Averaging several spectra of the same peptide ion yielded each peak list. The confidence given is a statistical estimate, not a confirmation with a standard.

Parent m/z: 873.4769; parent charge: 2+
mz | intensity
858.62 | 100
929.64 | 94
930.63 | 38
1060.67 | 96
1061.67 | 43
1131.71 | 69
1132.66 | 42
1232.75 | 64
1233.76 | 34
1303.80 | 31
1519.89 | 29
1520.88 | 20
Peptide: LISEATAMAGTGLIELR 90%
Modified residues: none; Backbone bonds with an ion: 7 of 16
Fragment matches: {"858.62": "y8", "929.64": "y9", "930.63": "y9 M+1", "1060.67": "y10", "1061.67": "y10 M+1", "1131.71": "y11", "1132.66": "y11 M+1", "1232.75": "y12", "1233.76": "y12 M+1", "1303.80": "y13", "1519.89": "y15", "1520.88": "y15 M+1"}

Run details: The biological source of the sample is Zea mays. Fragmentation technique: HCD. MS2 resolution: low (0.5 m/z tolerance).